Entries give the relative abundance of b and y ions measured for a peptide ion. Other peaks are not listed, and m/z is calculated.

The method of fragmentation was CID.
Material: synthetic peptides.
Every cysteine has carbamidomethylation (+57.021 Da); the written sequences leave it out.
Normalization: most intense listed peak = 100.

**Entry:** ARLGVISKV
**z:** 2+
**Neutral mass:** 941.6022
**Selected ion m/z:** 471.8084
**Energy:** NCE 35
ProductMz Abund (%) Ion
-----------------------------
871.572   1         y8
825.531   11        b8
715.471   5         y7
697.436   81        b7
610.404   100       b6
602.387   1         y6
545.366   1         y5
497.319   24        b5
446.297   5         y4
436.290   1         y8++
413.269   14        b8++
398.251   2         b4
358.239   1         y7++
349.221   2         b7++
341.230   2         b3
333.213   15        y3
305.705   1         b6++
249.163   1         b5++
246.181   10        y2
228.146   4         b2

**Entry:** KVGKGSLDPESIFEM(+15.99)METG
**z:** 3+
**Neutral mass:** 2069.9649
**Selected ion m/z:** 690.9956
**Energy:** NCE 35
ProductMz Abund (%) Ion
-----------------------------
1514.639  1         y13
1487.774  1         b14
1401.555  1         y12
1358.731  1         b13
1286.528  3         y11
1211.663  1         b12
1189.475  1         y10
1098.579  1         b11
1060.433  2         y9
1011.547  1         b10
998.474   3         b18++
973.401   2         y8
971.942   3         y18++
947.950   100       b17++
922.408   2         y17++
893.897   3         y16++
883.429   21        b16++
882.504   1         b9
860.316   10        y7
817.908   28        b15++
785.452   20        b8
713.248   3         y6
679.869   13        b13++
670.425   8         b7
606.335   40        b12++
584.205   6         y5
557.341   3         b6
549.793   7         b11++
506.277   9         b10++
470.309   2         b5
437.170   1         y4
413.287   2         b4
393.229   17        b8++
335.716   1         b7++
306.130   1         y3
285.192   1         b3
279.174   1         b6++
228.171   1         b2
207.147   1         b4++

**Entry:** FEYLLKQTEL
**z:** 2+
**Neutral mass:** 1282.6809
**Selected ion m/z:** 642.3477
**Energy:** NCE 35
ProductMz Abund (%) Ion
-----------------------------
1152.594  17        b9
1136.620  1         y9
1023.551  29        b8
1007.577  32        y8
922.503   14        b7
844.514   15        y7
794.445   7         b6
731.430   31        y6
666.350   33        b5
618.346   59        y5
576.800   100       b9++
568.814   8         y9++
553.266   27        b4
512.279   16        b8++
504.292   9         y8++
490.251   7         y4
461.755   2         b7++
440.182   25        b3
366.219   1         y6++
362.192   5         y3
277.118   25        b2
261.145   7         y2

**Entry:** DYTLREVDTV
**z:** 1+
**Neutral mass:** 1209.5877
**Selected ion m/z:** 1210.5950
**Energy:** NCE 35
ProductMz Abund (%) Ion
-----------------------------
1095.568  61        y9
1093.516  4         b9
992.468   100       b8
932.505   2         y8
877.441   30        b7
831.457   1         y7
778.373   3         b6
718.373   1         y6
649.330   4         b5
562.272   1         y5
493.229   1         b4
433.229   1         y4
380.145   1         b3

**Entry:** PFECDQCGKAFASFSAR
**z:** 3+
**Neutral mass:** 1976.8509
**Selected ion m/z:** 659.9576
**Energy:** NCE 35
ProductMz Abund (%) Ion
-----------------------------
1411.577  1         b12
1340.540  1         b11
1329.637  1         y12
1201.578  1         y11
1193.471  1         b10
1122.434  3         b9
1041.548  4         y10
994.339   7         b8
984.526   1         y9
940.906   48        y16++
937.318   4         b7
902.377   4         b16++
867.372   100       y15++
866.858   4         b15++
856.431   25        y8
823.342   3         b14++
802.851   42        y14++
785.394   30        y7
777.287   6         b6
749.808   4         b13++
722.836   9         y13++
706.292   6         b12++
670.774   5         b11++
665.322   3         y12++
649.229   27        b5
638.326   63        y6
601.293   12        y11++
597.239   17        b10++
567.289   23        y5
561.721   3         b9++
534.202   6         b4
521.277   6         y10++
492.767   3         y9++
480.257   8         y4
428.719   2         y8++
393.201   1         y7++
374.171   7         b3
333.188   3         y3
319.666   1         y6++
284.148   1         y5++
246.156   2         y2
245.128   8         b2

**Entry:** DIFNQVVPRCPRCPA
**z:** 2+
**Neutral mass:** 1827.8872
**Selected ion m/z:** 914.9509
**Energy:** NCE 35
ProductMz Abund (%) Ion
-----------------------------
1642.794  1         b13
1600.784  1         y13
1482.763  1         b12
1453.715  1         y12
1339.672  1         y11
1326.662  1         b11
1229.609  4         b10
1211.614  1         y10
1112.545  2         y9
1069.579  3         b9
1013.477  5         y8
916.424   1         y7
870.427   23        b14++
857.437   100       y14++
821.901   11        b13++
816.425   3         b7
800.895   9         y13++
760.323   6         y6
741.885   14        b12++
727.361   6         y12++
717.357   3         b6
670.340   2         y11++
618.288   3         b5
615.308   1         b10++
606.310   1         y10++
600.292   6         y5
556.776   2         y9++
535.293   1         b9++
507.242   2         y8++
503.239   1         y4
490.230   2         b4
376.187   1         b3
347.138   1         y3

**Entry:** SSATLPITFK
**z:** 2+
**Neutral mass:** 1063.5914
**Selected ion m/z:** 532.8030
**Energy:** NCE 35
ProductMz Abund (%) Ion
-----------------------------
977.567   1         y9
918.493   2         b9
890.535   28        y8
819.497   36        y7
771.425   2         b8
718.450   33        y6
670.377   3         b7
605.366   100       y5
557.293   1         b6
508.313   3         y4
489.287   4         y9++
460.240   30        b5
445.771   19        y8++
410.252   1         y7++
395.229   8         y3
359.729   2         y6++
347.156   12        b4
303.186   1         y5++
294.181   3         y2
246.108   3         b3
175.071   6         b2